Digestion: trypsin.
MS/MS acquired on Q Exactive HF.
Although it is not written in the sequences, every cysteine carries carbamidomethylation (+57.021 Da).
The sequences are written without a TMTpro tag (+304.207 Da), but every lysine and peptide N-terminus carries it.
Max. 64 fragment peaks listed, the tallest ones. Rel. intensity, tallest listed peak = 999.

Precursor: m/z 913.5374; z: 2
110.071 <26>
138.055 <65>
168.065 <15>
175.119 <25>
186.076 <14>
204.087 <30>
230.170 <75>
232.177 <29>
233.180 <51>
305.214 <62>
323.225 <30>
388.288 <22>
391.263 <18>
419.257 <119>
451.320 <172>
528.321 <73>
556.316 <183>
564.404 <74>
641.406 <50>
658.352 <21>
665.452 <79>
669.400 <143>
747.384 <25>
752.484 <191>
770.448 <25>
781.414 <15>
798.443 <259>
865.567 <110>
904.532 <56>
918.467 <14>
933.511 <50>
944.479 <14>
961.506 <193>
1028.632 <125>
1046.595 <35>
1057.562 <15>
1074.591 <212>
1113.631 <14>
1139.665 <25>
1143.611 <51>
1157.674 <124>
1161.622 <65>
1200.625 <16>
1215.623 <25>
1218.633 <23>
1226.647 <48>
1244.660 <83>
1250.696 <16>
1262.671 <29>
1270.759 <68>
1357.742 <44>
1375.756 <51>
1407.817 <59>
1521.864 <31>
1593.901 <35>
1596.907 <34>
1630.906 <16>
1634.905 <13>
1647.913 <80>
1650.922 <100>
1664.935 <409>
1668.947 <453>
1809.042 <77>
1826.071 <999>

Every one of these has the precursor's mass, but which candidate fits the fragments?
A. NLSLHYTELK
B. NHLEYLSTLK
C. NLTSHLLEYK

Answer: B, NHLEYLSTLK. Number of matched b and y ions: 6 for A, 18 for B and 4 for C.

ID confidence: 99%
Assigned peaks:
110.071  H immonium
305.214  whole tag
391.263  a_1
419.257  b_1
451.320  y_1
528.321  a_2
556.316  b_2
564.404  y_2
641.406  a_3
665.452  y_3
669.400  b_3
752.484  y_4
770.448  a_4
781.414  b_4-NH3
798.443  b_4
865.567  y_5
904.532  prec-H2O²⁺
933.511  a_5
944.479  b_5-NH3
961.506  b_5
1028.632  y_6
1046.595  a_6
1057.562  b_6-NH3
1074.591  b_6
1139.665  y_7-H2O
1143.611  b_7-H2O
1157.674  y_7
1161.622  b_7
1244.660  b_8-H2O
1262.671  b_8
1270.759  y_8
1357.742  b_9-H2O
1375.756  b_9
1407.817  y_9
1826.071  prec